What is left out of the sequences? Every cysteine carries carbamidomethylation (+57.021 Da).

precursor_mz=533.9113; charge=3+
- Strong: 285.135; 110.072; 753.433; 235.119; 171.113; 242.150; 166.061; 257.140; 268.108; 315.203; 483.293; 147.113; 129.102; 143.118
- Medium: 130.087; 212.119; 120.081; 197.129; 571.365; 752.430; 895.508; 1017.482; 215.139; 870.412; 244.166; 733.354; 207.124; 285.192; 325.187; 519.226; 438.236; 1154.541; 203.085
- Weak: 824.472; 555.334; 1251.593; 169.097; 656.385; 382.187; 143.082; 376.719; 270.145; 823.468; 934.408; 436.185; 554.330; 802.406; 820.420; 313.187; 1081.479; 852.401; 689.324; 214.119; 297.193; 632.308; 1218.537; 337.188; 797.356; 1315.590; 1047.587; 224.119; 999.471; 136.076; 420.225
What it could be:
* FHPHFHTLM(+15.99)CEK (confident, 99%)
Mods: oxidation on M9
Chemical formula: C72H102N20O18S2
Theoretical neutral mass: 1598.7122 Da
Matched intensity: 37%
Residues the ladder does not order: F1-H2, T7-M9, C10-E11
Fragment matches: 110.072 imm H, 120.081 imm F, 129.102 y1-H2O, 130.087 y1-NH3, 147.113 y1, 257.140 a2, 285.135 b2, 382.187 b3, 436.185 y3, 519.226 y4-CH4SO, 632.308 y5-CH4SO, 733.354 y6-CH4SO, 797.356 y6, 870.412 y7-CH4SO, 934.408 y7, 1017.482 y8-CH4SO, 1081.479 y8, 1154.541 y9-CH4SO, 1218.537 y9, 1251.593 y10-CH4SO, 1315.590 y10

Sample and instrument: Species listed for the study: Spodoptera frugiperda and Trichoplusia ni. Experimental condition: strain: Sf21; material: cells; extract: tryptic peptides, high pH reversed-phase prefractionated; method: MaxQuant Andromeda peak list, HCD FTMS. The digest was prepared with trypsin. Fragments with a clear isotope pattern were recalculated as singly charged ions.